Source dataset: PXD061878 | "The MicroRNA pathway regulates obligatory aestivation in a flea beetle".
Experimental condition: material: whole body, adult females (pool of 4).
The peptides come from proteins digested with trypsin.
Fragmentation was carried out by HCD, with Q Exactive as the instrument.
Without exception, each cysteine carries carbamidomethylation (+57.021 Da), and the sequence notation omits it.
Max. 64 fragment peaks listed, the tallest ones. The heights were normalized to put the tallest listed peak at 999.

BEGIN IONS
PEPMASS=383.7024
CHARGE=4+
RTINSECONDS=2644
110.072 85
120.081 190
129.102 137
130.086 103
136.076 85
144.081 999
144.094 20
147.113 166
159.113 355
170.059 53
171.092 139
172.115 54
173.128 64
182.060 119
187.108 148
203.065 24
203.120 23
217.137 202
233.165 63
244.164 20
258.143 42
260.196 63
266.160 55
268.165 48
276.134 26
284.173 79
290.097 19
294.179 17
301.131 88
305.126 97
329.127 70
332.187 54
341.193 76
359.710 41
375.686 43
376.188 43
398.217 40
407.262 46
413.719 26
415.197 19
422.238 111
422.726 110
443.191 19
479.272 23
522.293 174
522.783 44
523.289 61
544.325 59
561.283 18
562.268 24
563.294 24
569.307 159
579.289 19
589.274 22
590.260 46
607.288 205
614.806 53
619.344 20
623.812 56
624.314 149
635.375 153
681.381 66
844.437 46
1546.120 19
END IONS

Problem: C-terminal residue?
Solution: Lysine, i.e. K.

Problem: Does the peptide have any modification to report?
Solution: No modification to report.

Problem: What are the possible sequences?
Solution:
1. VSVSDSLYHFLHK - near certain

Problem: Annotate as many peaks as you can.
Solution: 110.072: imm H | 120.081: imm F | 129.102: y1-H2O | 130.086: y1-NH3 | 136.076: imm Y | 147.113: y1 | 159.113: a2 | 187.108: b2 | 266.160: y2-H2O | 268.165: b3-H2O | 284.173: y2 | 290.097: SDS internal | 341.193: y5²⁺ | 398.217: HFL internal | 422.726: y6²⁺ | 479.272: y7²⁺ | 522.783: y8²⁺ | 544.325: y4 | 561.283: LYHF internal | 614.806: y10-H2O²⁺ | 623.812: y10²⁺ | 681.381: y5 | 844.437: y6

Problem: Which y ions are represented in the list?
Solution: y1, y2, y4, y5, y6, y7, y8 and y10.

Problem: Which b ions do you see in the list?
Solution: b2.

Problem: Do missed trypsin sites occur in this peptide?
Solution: No, none.